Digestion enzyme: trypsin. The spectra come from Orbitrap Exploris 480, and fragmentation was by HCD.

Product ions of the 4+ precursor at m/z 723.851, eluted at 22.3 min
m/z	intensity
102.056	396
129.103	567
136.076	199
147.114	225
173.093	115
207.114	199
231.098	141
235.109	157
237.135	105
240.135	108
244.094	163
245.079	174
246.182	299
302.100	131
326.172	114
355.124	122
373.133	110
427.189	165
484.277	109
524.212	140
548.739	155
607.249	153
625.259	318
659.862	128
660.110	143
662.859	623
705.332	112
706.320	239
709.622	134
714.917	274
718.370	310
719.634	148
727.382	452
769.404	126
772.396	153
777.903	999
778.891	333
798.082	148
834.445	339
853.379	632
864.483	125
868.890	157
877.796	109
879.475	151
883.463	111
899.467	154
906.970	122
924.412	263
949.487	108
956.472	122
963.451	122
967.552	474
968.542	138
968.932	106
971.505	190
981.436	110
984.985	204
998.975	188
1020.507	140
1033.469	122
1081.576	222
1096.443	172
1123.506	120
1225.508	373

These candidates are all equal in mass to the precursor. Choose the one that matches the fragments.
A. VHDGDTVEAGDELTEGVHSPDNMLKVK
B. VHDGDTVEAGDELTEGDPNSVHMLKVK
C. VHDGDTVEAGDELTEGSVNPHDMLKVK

VHDGDTVEAGDELTEGSVNPHDMLKVK, choice C.

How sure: 99%
Labelled peaks:
777.903: y14++
853.379: b8
662.859: y12++
129.103: y1-H2O
967.552: y8
727.382: y13++
102.056: immonium E
1225.508: b12
834.445: y15++
625.259: b6
718.370: y13-H2O++
246.182: y2
924.412: b9
706.320: b7-H2O
147.114: y1
1081.576: y9
984.985: y18++
245.079: int. DE
1096.443: b11
427.189: b8++
244.094: int. AGD
548.739: b11++
607.249: b6-H2O
231.098: int. TE
524.212: b5
1020.507: y19++
302.100: int. GDE
956.472: y17++
981.436: b10
484.277: y8++
237.135: b2